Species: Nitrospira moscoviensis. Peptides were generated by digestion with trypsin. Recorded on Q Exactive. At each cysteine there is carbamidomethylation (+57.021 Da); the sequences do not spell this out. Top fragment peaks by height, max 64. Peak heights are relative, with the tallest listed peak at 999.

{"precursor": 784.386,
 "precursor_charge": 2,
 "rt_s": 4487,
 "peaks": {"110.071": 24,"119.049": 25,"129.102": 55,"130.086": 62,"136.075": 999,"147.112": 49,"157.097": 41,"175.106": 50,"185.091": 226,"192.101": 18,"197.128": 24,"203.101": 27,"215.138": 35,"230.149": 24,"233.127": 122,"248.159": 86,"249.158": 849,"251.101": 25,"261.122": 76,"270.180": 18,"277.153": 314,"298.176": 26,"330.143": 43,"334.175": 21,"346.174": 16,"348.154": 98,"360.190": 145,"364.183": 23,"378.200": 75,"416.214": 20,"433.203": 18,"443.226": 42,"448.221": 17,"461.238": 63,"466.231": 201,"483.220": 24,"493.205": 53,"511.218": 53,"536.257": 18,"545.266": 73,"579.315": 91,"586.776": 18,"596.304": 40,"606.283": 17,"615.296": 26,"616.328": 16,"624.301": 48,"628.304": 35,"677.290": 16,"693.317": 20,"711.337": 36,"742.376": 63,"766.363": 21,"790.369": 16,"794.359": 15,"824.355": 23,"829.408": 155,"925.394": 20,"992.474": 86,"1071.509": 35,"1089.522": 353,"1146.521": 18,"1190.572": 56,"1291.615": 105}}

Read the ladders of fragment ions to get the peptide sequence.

With m/z 784.386 and charge 2+, the precursor has a neutral mass of 1566.757 Da.

Start at 19.018 (water plus a proton) and follow the y series from the C-terminus:
y1 147.112: +128.094 = K
y2 248.159: +101.047 = T
y4 466.231: +218.072 = perhaps A + M(+15.99), or M + S (order unknown)
y5 579.315: +113.084 = L/I
y6 742.376: +163.061 = Y
y7 829.408: +87.032 = S
y8 992.474: +163.066 = Y
y9 1089.522: +97.048 = P
y10 1190.572: +101.050 = T
y11 1291.615: +101.043 = T
Last y ion to whole peptide (MH+): 276.15 = perhaps L/I + Y (order unknown)

The b ladder begins at 1.007 (a proton) and is read from the N-terminus:
b2 277.153: +276.146 = perhaps L/I + Y (order unknown)
b3 378.200: +101.047 = T

Result: <gap 276.146>TTPYSYL<gap 218.072>TK, incomplete where a mass is shown. Each L may be isoleucine.

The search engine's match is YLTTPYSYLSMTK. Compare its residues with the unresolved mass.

276.146 = YL (calculated 276.147)
218.072 = SM (calculated 218.073)
Whole peptide: calculated 1566.764 Da, measured 1566.757.

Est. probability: 0.99
Fragment assignments:
129.102 y1-18
130.086 y1-17
136.075 imm Y
147.112 y1
175.106 int(TT-28)
185.091 int(TT-18)
197.128 int(LT-18)
203.101 int(TT)
215.138 int(LT)
230.149 y2-18
233.127 int(PY-28)
248.159 y2
249.158 a2
251.101 int(YS)
261.122 int(PY)
277.153 b2
330.143 int(PYS-18)
346.174 int(SYL-18)
348.154 int(PYS)
360.190 b3-18
364.183 int(SYL)
378.200 b3
448.221 y4-18
461.238 b4-18
466.231 y4
511.218 int(PYSY)
536.257 y9-18^2
545.266 y9^2
579.315 y5
624.301 int(PYSYL)
742.376 y6
829.408 y7
992.474 y8
1071.509 y9-18
1089.522 y9
1190.572 y10
1291.615 y11